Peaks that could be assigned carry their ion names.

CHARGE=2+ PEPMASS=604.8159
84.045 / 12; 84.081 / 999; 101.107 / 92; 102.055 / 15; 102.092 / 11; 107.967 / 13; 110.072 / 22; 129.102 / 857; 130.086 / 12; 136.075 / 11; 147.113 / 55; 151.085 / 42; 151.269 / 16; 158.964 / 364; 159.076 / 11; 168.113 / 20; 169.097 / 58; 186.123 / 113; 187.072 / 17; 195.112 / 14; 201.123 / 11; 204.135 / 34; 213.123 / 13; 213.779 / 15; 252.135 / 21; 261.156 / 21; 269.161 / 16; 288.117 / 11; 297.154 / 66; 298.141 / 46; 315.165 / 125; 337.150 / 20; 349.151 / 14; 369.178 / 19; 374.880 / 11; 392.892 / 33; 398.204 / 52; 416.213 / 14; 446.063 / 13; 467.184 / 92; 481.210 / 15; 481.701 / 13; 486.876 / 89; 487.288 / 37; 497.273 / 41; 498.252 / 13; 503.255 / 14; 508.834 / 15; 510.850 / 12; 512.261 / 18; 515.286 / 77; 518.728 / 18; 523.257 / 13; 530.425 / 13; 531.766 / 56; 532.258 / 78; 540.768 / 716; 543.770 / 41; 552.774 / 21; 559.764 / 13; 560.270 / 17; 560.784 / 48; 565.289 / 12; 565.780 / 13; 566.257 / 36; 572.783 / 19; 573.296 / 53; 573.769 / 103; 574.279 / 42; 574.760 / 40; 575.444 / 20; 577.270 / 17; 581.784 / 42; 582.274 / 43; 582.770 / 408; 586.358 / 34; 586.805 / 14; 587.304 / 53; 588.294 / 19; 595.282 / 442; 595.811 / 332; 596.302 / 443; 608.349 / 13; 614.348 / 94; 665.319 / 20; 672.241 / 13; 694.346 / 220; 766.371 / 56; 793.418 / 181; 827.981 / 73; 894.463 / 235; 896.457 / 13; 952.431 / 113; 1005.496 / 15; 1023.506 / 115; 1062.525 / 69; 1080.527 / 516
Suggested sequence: unknown

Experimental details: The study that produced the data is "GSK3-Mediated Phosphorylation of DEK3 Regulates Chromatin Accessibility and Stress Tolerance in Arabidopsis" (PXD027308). The sample was taken from Arabidopsis thaliana. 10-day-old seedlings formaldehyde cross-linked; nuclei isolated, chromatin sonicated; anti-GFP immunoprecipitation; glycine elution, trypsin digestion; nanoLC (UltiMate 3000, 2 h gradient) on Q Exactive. Sample conditions: material: seedling nuclei; time: 10 days old; genotype: DEK3 T313D-GFP (phospho-mimic); treatment: GFP immunoprecipitation; extract: anti-GFP pull-down of cross-linked nuclear extract. Peptides were generated by digestion with trypsin. Instrument: Q Exactive; fragmentation: HCD.